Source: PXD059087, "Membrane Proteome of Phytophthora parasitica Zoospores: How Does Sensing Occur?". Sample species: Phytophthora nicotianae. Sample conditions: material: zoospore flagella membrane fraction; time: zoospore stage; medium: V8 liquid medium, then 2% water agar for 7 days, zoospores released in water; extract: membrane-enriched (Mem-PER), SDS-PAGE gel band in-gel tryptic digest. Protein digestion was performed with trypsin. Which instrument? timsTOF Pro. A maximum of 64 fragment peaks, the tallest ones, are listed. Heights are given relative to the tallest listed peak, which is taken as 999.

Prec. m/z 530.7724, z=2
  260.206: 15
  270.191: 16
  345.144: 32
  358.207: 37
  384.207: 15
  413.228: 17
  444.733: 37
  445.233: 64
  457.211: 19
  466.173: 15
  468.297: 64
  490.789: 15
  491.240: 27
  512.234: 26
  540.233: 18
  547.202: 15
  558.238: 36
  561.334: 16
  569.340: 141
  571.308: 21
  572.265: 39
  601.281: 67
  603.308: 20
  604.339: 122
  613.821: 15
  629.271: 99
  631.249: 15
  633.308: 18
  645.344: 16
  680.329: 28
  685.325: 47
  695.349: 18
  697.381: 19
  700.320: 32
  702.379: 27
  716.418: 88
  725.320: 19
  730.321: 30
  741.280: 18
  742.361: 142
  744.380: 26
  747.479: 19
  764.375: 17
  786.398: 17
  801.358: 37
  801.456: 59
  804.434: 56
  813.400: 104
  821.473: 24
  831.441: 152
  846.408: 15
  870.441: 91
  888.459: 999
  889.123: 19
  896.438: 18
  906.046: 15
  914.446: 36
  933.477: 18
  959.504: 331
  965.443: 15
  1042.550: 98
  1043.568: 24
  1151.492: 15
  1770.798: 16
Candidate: TAGDFTHALK (prob. 0.90)
Modified residues: none
Chemical formula: C47H73N13O15
Precursor error: -4.4 ppm
Bonds covered: 9 of 9
Order taken from the database: none
Fragment assignments: y8 = 888.459; y9 = 959.504; y7 = 831.441; y5 = 569.340; y8-H2O = 870.441; y6 = 716.418; y4 = 468.297; b8 = 801.358; y8²⁺ = 444.733; b9 = 914.446; b4 = 345.144; b7 = 730.321; b9-H2O = 896.438